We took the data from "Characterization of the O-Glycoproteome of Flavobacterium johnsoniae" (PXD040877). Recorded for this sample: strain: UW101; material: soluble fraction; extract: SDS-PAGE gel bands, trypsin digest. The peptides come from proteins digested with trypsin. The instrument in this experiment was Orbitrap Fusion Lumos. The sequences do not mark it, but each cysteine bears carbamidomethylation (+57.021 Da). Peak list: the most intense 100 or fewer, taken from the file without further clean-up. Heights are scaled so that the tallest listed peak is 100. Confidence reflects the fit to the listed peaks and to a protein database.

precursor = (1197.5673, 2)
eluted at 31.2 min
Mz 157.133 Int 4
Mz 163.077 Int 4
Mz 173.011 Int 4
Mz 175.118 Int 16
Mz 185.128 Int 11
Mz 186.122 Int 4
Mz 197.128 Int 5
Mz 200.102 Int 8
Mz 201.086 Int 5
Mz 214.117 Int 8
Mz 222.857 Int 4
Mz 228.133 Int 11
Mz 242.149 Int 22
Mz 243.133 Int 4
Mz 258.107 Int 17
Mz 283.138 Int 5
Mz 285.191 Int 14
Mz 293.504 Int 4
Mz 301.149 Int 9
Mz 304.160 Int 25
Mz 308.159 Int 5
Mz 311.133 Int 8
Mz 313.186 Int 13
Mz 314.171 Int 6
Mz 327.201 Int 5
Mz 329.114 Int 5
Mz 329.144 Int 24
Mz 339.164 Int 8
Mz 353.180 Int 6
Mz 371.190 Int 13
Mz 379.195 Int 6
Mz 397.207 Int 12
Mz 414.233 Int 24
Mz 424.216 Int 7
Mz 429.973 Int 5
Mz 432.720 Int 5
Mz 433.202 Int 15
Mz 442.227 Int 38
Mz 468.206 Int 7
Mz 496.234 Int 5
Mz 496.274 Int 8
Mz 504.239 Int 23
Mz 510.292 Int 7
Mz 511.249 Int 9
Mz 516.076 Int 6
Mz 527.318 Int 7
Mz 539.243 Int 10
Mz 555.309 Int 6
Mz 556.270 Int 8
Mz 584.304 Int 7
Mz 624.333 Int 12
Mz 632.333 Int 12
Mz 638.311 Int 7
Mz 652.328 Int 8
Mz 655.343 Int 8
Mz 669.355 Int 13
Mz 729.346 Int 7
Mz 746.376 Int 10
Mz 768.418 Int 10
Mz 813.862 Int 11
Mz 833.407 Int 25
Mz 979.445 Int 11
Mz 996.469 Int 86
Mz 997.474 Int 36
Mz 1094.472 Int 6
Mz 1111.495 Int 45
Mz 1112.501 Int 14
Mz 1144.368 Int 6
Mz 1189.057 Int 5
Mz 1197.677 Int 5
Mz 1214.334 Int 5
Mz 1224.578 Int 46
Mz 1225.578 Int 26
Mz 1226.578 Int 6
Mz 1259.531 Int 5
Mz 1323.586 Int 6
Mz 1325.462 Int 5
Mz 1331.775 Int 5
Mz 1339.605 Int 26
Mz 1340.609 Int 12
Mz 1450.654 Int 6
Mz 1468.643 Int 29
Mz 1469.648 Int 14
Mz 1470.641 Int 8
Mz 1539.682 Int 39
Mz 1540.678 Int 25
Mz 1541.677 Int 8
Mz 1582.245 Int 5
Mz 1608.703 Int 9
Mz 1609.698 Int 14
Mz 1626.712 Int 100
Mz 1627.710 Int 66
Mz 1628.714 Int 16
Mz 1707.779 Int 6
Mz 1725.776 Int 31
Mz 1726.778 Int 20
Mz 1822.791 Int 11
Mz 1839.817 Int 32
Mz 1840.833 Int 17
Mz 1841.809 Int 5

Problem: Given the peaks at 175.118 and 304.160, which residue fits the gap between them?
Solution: The interval measures 129.042 and matches glutamate (E), residue mass 129.043.

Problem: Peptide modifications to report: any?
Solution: The answer is no.

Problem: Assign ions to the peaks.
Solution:
- y1+, 175.118
- y2+, 304.160
- y3+, 433.202
- y4+, 504.239
- y5+, 632.333
- y6+, 746.376
- y7+, 833.407
- y8+, 996.469
- y9+, 1111.495
- y10+, 1224.578
- y11+, 1339.605
- y12+, 1468.643
- y13+, 1539.682
- y14+, 1626.712
- y14++, 813.862
- y15+, 1725.776
- y16+, 1839.817
- b2+, 185.128
- b3+, 242.149
- b4+, 313.186
- b5+, 442.227
- b6+, 555.309
- b7+, 669.355
- b8+, 768.418
- y6-NH3+, 729.346
- y8-NH3+, 979.445
- y9-NH3+, 1094.472
- y14-H2O+, 1608.703
- y14-NH3+, 1609.698
- y15-H2O+, 1707.779
- y16-NH3+, 1822.791
- b5-H2O+, 424.216
- b7-NH3+, 652.328
- a2+, 157.133
- a4+, 285.191
- a5+, 414.233
- a6+, 527.318
- precursor-NH3++, 1189.057
- internal NV-CO, 186.122
- internal AGA, 200.102
- internal AE, 201.086
- internal NV, 214.117
- internal LN, 228.133
- internal EL, 243.133
- internal GAE, 258.107
- internal NVS-H2O, 283.138
- internal NVS, 301.149
- internal AEL, 314.171
- internal LNV, 327.201
- internal AGAE, 329.144
- internal GAEL, 371.190
- y8+ 13C, 997.474
- y9+ 13C, 1112.501
- y10+ 13C, 1225.578
- y10+ 13C2, 1226.578
- y11+ 13C, 1340.609
- y12+ 13C, 1469.648
- y12+ 13C2, 1470.641
- y13+ 13C, 1540.678
- y13+ 13C2, 1541.677
- y14+ 13C, 1627.710
- y14+ 13C2, 1628.714
- y15+ 13C, 1726.778
- y16+ 13C, 1840.833

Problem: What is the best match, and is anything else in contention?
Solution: IAGAELNVSAEDIDYSNKAEER
Estimated confidence: 99%

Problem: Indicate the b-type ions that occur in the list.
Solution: b2, b3, b4, b5, b6, b7 and b8.

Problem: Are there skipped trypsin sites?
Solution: 1 missed: after K18.